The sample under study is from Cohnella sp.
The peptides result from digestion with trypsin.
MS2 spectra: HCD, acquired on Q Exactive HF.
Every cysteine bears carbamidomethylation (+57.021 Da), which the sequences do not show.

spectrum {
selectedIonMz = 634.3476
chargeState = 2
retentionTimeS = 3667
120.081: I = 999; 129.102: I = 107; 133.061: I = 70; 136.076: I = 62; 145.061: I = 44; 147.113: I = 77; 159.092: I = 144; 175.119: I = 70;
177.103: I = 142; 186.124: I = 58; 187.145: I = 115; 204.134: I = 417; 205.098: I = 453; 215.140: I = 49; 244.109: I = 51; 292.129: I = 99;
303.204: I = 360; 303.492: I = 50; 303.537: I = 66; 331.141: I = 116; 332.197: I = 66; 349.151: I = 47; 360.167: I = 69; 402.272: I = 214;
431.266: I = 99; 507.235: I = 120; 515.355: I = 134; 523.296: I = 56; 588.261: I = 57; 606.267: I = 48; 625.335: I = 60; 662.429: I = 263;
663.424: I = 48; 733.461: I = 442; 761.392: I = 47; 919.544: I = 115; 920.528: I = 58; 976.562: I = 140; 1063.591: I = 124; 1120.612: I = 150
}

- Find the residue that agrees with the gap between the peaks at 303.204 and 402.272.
  Peak-to-peak difference 99.068; matches valine (V), residue mass 99.068.

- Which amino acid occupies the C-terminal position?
  Lysine (K)

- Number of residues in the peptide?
  The peptide is 12 residues long.

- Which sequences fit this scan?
  #1 FGSGWAFLVVGK (99%)

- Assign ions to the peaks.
  120.081: Imm-F, 129.102: y1-H2O, 145.061: internal GS, 147.113: y1, 159.092: Imm-W, 177.103: a2, 186.124: y2-H2O, 204.134: y2, 205.098: b2, 244.109: internal GW, 292.129: b3, 303.204: y3, 331.141: b4-H2O, 332.197: internal AFL, 349.151: b4, 402.272: y4, 431.266: internal AFLV, 515.355: y5, 523.296: y10-H2O++, 588.261: b6-H2O, 606.267: b6, 625.335: precursor-H2O++, 662.429: y6, 733.461: y7, 919.544: y8, 976.562: y9, 1063.591: y10, 1120.612: y11

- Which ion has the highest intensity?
  m/z 120.081 is Imm-F: the immonium ion of phenylalanine.

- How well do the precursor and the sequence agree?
  The m/z calculates to 634.3453, so the error is +3.6 ppm.

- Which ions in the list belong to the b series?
  b2, b3, b4 and b6.

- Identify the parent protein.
  Superoxide dismutase (KB449_25330, A0ABT6TNJ4, Cohnella hashimotonis), residues 127 to 138.